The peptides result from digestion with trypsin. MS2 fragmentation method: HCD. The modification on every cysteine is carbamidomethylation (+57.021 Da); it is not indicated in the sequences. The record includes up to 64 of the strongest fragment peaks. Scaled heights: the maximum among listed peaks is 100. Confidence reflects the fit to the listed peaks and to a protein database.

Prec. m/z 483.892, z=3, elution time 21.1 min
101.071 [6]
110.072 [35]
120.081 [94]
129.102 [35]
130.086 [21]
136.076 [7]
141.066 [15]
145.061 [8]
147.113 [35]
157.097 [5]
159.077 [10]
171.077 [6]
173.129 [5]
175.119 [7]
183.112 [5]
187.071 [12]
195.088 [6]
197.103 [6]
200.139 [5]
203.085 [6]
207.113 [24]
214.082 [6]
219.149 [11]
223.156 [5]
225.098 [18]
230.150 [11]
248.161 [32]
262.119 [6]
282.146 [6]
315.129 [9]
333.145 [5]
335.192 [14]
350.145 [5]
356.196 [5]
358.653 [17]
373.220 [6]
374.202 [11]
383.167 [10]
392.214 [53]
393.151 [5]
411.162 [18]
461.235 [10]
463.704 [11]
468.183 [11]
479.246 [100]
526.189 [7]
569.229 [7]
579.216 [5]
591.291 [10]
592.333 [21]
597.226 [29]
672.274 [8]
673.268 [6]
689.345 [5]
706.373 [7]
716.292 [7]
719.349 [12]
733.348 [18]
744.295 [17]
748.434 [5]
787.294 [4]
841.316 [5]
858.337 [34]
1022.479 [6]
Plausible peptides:
1. ADSHGEFNLSGSTK (99%)
Modifications: none
Formula: C60H92N18O24
Calculated mass: 1448.6532 Da
Share of listed intensity explained: 73%
Backbone bonds with an ion: 11 of 13
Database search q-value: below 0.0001
Order taken from the database: A1-D2, S3-H4
Peak labels:
147.113 y1
248.161 y2
335.192 y3
392.214 y4
479.246 y5
592.333 y6
706.373 y7
187.071 b2
411.162 b4
468.183 b5
597.226 b6
744.295 b7
858.337 b8
129.102 y1-H2O
130.086 y1-NH3
230.150 y2-H2O
374.202 y4-H2O
461.235 y5-H2O
689.345 y7-NH3
1022.479 y10-NH3
393.151 b4-H2O
579.216 b6-H2O
841.316 b8-NH3
159.077 a2
383.167 a4
569.229 a6
145.061 internal SG
195.088 internal HG
197.103 internal SH-CO
225.098 internal SH
262.119 internal FN
110.072 imm H
120.081 imm F